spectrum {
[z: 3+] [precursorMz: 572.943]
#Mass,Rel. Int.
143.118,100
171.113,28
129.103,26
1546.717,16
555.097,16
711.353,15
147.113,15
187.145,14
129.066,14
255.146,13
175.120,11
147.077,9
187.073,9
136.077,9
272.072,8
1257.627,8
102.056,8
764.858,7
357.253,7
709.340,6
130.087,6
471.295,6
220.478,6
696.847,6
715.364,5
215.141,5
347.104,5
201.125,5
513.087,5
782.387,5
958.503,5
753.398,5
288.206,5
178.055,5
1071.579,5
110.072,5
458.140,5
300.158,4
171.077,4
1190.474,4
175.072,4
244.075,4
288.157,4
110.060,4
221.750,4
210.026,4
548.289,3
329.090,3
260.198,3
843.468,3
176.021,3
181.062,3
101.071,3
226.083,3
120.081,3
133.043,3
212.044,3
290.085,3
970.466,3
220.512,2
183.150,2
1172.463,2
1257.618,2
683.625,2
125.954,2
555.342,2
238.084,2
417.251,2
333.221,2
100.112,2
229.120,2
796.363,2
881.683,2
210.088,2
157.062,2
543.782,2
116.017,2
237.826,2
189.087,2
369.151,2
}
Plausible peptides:
1. AVEC[Carbamidomethyl]GELDKEDNPLK (confidence 99%)
Modified residues: carbamidomethylation on C4; Matched intensity: 54%; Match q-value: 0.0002; Residues the ladder does not order: A1-V2, G5-E6, E10-D11
Fragment annotation: Imm-E (102.056); y1-H2O (129.103); y1-NH3 (130.087); Imm-C(cam) (133.043); a2 (143.118); y1 (147.113); b2 (171.113); int(GE) (187.073); int(VE-CO) (201.125); int(VE) (229.120); y2 (260.198); int(EC[Carbamidomethyl]-H2O) (272.072); int(EC[Carbamidomethyl]) (290.085); b3 (300.158); int(EC[Carbamidomethyl]G) (347.104); y3 (357.253); y4 (471.295); y12^2 (709.340); y6 (715.364); y13-H2O^2 (764.858); y7 (843.468); y8 (958.503); y9 (1071.579); y11 (1257.627); y13 (1546.717)

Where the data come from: Digestion: trypsin. Instrument of acquisition: Orbitrap Fusion. Note that fragments of known charge are reported as if singly charged.